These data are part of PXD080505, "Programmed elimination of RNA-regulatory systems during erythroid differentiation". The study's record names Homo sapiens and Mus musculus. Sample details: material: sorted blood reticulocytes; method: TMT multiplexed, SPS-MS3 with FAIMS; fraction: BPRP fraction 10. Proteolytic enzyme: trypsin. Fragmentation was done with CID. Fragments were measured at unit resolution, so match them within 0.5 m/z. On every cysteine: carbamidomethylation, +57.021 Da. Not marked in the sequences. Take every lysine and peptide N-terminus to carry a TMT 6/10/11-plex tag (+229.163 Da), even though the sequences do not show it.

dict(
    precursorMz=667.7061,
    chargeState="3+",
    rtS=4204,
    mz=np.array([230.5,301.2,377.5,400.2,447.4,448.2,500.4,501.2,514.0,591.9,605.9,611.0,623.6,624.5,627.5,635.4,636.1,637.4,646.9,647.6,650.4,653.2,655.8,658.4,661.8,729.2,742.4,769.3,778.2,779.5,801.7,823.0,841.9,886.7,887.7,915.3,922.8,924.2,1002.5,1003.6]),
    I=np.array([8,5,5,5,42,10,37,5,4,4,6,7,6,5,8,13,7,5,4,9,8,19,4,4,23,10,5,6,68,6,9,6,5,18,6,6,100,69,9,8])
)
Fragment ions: 301.2 -> b1 | 400.2 -> b2 | 447.4 -> y2 | 448.2 -> y2 isotope | 500.4 -> y8^2 | 627.5 -> b4 | 653.2 -> b11^2 | 661.8 -> precursor-H2O^3 | 778.2 -> b13^2 | 801.7 -> y13^2 | 841.9 -> y14-H2O^2 | 1002.5 -> b7
Call: AVVQVFEGTSGIDAK with a sodium ion in place of a proton (+21.982 Da); the site is not settled 90%